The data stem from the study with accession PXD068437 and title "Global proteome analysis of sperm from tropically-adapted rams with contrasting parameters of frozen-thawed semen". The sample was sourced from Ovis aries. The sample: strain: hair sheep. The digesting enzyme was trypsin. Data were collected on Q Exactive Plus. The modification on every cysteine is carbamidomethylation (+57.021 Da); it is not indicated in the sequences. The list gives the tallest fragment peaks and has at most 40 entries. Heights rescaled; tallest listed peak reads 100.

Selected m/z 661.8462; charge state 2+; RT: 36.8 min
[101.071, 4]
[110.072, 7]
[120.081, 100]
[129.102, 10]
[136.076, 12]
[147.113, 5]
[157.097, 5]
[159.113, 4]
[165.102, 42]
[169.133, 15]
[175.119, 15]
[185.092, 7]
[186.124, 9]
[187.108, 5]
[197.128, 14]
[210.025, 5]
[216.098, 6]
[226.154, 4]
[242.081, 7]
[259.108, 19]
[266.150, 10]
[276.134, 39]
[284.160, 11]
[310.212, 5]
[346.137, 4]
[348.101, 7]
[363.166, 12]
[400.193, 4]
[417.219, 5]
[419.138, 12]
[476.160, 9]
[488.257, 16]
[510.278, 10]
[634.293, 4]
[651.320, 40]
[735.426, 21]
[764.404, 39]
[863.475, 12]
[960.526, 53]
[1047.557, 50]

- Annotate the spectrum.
  - 175.119: y1
- 417.219: y3
- 488.257: y4
- 651.320: y5
- 764.404: y6
- 863.475: y7
- 960.526: y8
- 1047.557: y9
- 276.134: b2
- 363.166: b3
- 400.193: y3-NH3
- 634.293: y5-NH3
- 259.108: b2-NH3
- 346.137: b3-NH3
- 157.097: internal SP-CO
- 169.133: internal PV-CO
- 185.092: internal SP
- 197.128: internal PV
- 216.098: internal QS
- 266.150: internal SPV-H2O
- 284.160: internal SPV
- 310.212: internal PVI
- 101.071: imm Q
- 120.081: imm F
- 136.076: imm Y

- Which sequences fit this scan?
  FQSPVIYANQR
Confidence: very high, 99%

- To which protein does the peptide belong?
  Mannosidase beta (MANBA, A0AC11BGC5), residues 144 to 154; the same sequence is also encoded elsewhere (other genes: 1).

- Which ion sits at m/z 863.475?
  m/z 863.475 represents y7, namely the last 7 residues (VIYANQR), charge 1+.